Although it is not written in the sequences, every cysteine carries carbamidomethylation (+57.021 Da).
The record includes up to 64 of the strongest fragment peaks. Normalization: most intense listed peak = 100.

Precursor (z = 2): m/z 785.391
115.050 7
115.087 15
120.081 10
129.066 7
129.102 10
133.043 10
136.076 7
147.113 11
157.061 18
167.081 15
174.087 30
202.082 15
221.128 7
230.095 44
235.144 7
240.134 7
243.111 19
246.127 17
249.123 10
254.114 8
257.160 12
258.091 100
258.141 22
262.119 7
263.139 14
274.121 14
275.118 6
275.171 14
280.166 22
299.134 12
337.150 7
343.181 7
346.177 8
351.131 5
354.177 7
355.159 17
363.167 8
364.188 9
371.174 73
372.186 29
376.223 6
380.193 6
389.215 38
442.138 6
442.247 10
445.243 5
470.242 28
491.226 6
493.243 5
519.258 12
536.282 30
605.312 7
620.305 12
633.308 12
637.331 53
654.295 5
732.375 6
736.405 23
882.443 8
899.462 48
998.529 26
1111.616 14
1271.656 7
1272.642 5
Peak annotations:
mz,ion
147.11,y1
275.17,y2
389.22,y3
536.28,y4
637.33,y5
736.41,y6
899.46,y7
998.53,y8
1111.62,y9
1271.66,y10
202.08,b2
299.13,b3
129.10,y1-H2O
257.16,y2-H2O
372.19,y3-NH3
519.26,y4-NH3
620.31,y5-NH3
882.44,y7-NH3
442.14,b4-NH3
654.30,b6-NH3
174.09,a2
221.13,TF-CO internal
230.10,PC-CO internal
235.14,VY-CO internal
243.11,NQ internal
246.13,CL-CO internal
249.12,TF internal
258.09,PC internal
262.12,FN internal
263.14,VY internal
274.12,CL internal
346.18,YVT-H2O internal
363.17,TFN internal
364.19,YVT internal
371.17,PCL internal
376.22,LVY internal
470.24,PCLV internal
491.23,TFNQ internal
633.31,PCLVY internal
732.38,PCLVYV internal
120.08,imm(F)
133.04,imm(C(cam))
136.08,imm(Y)
Interpretation: NSPCLVYVTFNQK, high
Calculated monoisotopic mass: 1568.7657 Da
Bonds covered: 11 of 12
Order not shown by the fragments: N1-S2

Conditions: Experimental condition: run type: standard. Ion dissociation was performed by HCD. Origin: chemical peptide synthesis.